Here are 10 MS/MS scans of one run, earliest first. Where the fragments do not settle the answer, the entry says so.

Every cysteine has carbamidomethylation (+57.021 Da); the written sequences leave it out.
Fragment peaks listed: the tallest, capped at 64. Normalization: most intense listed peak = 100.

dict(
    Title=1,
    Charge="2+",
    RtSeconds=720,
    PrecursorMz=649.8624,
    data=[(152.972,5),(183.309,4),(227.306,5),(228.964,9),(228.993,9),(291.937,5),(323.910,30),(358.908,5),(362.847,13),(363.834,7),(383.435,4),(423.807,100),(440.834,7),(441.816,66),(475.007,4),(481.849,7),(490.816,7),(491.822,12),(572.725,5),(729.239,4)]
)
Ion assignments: nothing assigned
First choice: unassigned

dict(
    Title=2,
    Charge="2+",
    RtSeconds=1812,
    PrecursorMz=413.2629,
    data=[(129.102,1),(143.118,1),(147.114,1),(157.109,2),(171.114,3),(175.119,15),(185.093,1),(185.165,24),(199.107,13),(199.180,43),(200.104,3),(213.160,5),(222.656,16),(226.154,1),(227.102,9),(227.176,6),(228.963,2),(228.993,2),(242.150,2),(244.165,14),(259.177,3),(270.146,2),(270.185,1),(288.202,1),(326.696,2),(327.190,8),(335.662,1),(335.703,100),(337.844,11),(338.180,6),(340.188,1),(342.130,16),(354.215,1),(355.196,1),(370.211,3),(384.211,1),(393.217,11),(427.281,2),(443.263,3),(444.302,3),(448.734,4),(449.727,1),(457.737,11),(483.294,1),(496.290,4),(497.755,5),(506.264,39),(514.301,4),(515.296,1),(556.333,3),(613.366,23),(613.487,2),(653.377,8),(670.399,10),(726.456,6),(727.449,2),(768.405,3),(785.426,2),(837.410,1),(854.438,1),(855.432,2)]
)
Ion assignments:
129.102 y1-H2O
147.114 y1
185.165 a2
213.160 b2
226.154 y2-H2O
244.165 y2
270.185 b3
354.215 y3-H2O
355.196 y3-NH3
443.263 y4
613.366 y6
726.456 y7
First choice: VLGLAQPK - very likely, 85%
Stretches of unproven order: A5-Q6

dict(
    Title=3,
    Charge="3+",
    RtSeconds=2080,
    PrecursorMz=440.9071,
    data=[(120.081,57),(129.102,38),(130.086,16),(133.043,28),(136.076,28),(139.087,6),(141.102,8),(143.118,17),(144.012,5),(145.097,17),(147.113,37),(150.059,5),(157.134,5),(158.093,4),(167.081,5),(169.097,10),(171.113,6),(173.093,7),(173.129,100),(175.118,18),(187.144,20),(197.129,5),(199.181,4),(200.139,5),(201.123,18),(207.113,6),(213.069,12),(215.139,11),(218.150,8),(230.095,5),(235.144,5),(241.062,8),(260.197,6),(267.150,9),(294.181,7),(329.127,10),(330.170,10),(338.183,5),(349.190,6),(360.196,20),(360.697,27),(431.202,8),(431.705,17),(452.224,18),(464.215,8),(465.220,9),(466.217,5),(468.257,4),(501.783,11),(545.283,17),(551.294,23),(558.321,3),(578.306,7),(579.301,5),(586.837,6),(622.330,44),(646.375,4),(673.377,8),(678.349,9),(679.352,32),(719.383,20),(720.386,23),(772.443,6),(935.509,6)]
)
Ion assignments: nothing assigned
First choice: unassigned

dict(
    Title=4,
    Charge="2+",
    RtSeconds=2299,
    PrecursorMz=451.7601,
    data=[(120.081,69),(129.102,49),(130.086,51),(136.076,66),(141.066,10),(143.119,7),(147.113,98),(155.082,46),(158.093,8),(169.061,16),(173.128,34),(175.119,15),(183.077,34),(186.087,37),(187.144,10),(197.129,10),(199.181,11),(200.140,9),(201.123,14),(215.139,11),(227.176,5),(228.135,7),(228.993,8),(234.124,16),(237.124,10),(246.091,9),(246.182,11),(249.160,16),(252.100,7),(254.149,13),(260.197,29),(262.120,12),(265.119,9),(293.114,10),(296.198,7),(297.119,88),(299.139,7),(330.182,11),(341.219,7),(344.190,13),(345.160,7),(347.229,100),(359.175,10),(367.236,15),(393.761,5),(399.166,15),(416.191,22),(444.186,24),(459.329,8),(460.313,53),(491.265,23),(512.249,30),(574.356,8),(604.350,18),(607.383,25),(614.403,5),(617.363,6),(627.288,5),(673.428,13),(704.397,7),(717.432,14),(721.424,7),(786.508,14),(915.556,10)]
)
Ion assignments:
129.102 y1-H2O
130.086 y1-NH3
147.113 y1
158.093 a2
169.061 b2-NH3
186.087 b2
246.182 y2
341.219 int. NLI
345.160 int. NMV
359.175 int. INM
491.265 y4
604.350 y5
717.432 y6
First choice: ANLINMVK - very likely, 90%
Stretches of unproven order: A1-N2, N5-M6

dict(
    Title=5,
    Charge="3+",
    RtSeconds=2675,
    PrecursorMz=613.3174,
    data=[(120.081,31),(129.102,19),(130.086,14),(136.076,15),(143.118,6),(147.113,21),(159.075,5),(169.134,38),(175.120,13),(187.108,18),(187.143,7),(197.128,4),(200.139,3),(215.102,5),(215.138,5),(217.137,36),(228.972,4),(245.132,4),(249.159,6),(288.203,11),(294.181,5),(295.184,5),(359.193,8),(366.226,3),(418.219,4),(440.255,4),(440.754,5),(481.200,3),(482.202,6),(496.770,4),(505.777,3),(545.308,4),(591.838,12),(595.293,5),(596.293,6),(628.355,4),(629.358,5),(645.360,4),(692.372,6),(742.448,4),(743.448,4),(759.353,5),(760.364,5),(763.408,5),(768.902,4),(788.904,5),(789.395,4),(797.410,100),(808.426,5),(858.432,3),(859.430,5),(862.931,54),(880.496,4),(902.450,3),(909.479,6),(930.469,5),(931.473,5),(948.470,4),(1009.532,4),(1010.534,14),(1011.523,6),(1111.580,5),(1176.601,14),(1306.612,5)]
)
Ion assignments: nothing assigned
First choice: unknown

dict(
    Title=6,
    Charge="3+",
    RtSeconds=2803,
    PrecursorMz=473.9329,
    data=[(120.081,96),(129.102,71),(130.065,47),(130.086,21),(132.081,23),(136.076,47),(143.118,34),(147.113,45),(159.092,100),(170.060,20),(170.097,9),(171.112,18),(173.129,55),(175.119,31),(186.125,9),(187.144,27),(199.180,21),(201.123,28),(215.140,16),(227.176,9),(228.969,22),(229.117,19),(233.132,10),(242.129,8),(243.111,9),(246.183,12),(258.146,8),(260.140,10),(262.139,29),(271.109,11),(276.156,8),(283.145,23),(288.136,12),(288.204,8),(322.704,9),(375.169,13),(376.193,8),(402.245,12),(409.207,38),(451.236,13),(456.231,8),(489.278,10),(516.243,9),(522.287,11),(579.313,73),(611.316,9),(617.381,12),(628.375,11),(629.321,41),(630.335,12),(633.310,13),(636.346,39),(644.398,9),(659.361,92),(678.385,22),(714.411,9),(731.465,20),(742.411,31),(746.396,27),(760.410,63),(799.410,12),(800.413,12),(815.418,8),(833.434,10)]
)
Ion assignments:
120.081 imm. F
129.102 y1-H2O
130.086 y1-NH3
143.118 a2
147.113 y1
171.112 b2
262.139 y2
409.207 y3
489.278 y9++
522.287 y4
579.313 y5
611.316 b7-H2O
629.321 b7
678.385 y6
714.411 a8
742.411 b8
First choice: IGKGSADLVGIFDK - near certain, 99%
Stretches of unproven order: I1-G2, K3-S5, A6-D7

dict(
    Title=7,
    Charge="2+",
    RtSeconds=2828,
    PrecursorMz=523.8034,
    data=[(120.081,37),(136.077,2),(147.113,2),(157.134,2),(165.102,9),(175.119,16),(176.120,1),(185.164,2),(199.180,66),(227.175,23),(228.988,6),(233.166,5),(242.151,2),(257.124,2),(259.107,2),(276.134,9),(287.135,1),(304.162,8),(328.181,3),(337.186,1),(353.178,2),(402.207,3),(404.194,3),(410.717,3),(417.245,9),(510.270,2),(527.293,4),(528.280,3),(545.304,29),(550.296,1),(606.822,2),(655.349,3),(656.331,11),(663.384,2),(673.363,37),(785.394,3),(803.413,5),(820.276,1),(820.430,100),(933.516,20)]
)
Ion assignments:
120.081 imm. F
175.119 y1
199.180 a2
227.175 b2
242.151 int. QL
257.124 int. QQ
276.134 int. FQ
287.135 y2-NH3
304.162 y2
328.181 y5-H2O++
337.186 y5++
402.207 y6-NH3++
404.194 int. FQQ
410.717 y6++
417.245 y3
527.293 y4-H2O
528.280 y4-NH3
545.304 y4
655.349 y5-H2O
656.331 y5-NH3
673.363 y5
820.430 y6
933.516 y7
First choice: LIFQQLER - near certain, 98%
Stretches of unproven order: none

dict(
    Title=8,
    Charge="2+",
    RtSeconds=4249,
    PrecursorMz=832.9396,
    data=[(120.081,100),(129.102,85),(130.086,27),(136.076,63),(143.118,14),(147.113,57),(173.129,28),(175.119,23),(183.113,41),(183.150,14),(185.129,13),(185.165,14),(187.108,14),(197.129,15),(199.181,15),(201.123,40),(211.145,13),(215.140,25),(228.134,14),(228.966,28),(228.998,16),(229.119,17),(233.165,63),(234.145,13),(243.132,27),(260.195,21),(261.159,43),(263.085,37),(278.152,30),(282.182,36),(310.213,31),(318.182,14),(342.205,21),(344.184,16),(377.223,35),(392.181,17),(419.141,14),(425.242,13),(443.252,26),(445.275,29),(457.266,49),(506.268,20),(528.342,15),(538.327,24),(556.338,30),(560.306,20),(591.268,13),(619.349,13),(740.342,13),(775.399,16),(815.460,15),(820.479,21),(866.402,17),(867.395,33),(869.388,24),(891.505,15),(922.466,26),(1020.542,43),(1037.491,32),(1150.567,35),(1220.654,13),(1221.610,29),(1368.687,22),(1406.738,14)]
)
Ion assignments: nothing assigned
First choice: no peptide assigned

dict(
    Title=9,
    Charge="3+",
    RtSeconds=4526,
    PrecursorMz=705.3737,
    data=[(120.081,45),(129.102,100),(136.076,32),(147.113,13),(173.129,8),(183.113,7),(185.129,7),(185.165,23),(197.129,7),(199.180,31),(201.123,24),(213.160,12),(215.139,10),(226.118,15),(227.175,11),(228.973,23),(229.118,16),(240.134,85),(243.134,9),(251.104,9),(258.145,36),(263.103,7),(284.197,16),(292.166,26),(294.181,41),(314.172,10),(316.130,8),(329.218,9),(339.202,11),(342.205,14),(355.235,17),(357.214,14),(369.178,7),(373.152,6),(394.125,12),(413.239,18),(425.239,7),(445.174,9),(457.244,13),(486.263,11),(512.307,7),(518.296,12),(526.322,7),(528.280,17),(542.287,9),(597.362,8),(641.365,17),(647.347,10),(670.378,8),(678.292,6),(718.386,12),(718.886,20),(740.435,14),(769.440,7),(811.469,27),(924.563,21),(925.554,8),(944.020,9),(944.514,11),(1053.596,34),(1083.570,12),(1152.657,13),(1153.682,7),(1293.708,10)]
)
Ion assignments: nothing assigned
First choice: no reliable match
A peptide near this m/z would explain some peaks: GSLVEIAVIAYKF, charge 2, m/z 705.40; its peaks: b3 258.145, y2 294.181, b4 357.214, y3 457.244, y4 528.280, y5 641.365, b7 670.378, y6 740.435, b8 769.440, y7 811.469, y9 1053.596

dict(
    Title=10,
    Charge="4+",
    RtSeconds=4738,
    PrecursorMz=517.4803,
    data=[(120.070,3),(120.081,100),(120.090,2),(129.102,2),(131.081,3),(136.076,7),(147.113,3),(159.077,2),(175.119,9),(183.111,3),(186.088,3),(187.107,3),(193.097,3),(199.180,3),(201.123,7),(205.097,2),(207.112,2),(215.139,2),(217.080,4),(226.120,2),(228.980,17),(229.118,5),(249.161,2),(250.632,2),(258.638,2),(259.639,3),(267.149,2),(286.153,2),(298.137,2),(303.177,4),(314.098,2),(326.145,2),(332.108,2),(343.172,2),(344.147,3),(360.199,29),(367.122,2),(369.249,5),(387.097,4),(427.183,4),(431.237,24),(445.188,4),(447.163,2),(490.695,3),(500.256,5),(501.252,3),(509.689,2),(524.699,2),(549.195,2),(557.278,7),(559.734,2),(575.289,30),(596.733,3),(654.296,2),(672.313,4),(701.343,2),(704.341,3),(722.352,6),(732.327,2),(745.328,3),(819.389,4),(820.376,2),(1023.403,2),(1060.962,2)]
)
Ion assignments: nothing assigned
First choice: unidentified

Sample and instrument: Conditions of this sample: organism: Metallosphaera javensis and Candidatus Micrarchaeota ARM-1; material: whole cells; treatment: co-culture with symbiont ARM-1. The proteins underwent trypsin digestion. For these measurements the instrument was Orbitrap Exploris 480 and fragmentation was done by HCD.